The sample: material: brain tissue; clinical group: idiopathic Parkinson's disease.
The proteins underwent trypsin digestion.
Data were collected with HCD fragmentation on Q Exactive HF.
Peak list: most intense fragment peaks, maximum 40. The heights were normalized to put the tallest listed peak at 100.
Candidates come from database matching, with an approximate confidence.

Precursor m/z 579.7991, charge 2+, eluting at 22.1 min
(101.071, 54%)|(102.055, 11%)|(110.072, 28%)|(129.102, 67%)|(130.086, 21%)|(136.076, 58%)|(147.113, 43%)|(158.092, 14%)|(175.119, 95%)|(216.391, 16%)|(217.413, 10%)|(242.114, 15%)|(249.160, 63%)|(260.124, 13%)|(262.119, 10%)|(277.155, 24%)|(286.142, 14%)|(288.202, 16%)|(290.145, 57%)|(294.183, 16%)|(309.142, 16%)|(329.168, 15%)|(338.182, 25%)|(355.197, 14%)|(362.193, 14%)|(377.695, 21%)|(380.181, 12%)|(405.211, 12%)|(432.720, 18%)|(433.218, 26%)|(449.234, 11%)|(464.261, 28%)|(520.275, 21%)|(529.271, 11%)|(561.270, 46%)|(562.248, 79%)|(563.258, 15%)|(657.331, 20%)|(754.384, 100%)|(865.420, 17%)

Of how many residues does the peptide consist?
11 residues long.

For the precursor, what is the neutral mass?
M = (m/z − 1.00728) × 2 = 1157.584 Da.

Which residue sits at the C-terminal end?
K (lysine).

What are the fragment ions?
y1: 147.113
y5: 449.234
y6: 520.275
y7: 657.331
y7++: 329.168
y8: 754.384
y8++: 377.695
b2: 277.155
b3: 405.211
y1-H2O: 129.102
y1-NH3: 130.086
y9-NH3: 865.420
y9-H2O++: 432.720
y9-NH3++: 433.218
a2: 249.160
imm(Q): 101.071
imm(H): 110.072
imm(Y): 136.076

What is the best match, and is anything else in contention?
  YLQPHASSGAK - 99%

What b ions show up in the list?
b2 and b3.

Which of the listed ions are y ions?
y1, y5, y6, y7 and y8.